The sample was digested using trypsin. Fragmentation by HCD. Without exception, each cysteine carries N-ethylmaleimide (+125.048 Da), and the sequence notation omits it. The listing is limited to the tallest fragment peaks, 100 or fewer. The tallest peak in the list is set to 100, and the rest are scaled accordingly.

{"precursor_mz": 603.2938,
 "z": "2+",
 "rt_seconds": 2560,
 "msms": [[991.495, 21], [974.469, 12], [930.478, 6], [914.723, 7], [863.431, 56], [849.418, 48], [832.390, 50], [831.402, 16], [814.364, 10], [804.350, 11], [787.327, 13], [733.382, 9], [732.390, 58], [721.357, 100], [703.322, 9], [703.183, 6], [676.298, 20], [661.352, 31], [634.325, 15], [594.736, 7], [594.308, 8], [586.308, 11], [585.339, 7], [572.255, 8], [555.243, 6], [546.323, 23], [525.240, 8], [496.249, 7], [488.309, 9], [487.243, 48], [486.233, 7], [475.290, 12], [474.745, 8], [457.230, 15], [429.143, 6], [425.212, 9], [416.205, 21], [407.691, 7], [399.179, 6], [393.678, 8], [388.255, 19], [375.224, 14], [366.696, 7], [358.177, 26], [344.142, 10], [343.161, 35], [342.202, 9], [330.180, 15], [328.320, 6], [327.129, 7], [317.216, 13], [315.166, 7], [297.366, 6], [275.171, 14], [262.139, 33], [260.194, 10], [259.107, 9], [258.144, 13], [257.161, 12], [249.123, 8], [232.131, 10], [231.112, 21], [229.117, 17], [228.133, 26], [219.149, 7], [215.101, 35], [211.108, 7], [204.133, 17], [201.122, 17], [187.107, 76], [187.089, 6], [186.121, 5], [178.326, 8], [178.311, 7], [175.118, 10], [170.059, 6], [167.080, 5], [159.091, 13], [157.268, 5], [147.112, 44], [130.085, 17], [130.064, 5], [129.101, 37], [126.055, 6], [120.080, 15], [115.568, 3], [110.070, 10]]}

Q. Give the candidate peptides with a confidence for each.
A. DVQMADASALGK (0.99)

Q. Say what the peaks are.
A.
* 129.101 = y1-H2O
* 130.085 = y1-NH3
* 147.112 = y1
* 187.107 = a2
* 204.133 = y2
* 215.101 = b2
* 315.166 = a3
* 317.216 = y3
* 343.161 = b3
* 366.696 = y8(2+)
* 388.255 = y4
* 475.290 = y5
* 487.243 = y10-H2O(2+)
* 496.249 = y10(2+)
* 546.323 = y6
* 661.352 = y7
* 732.390 = y8
* 863.431 = y9
* 974.469 = y10-NH3
* 991.495 = y10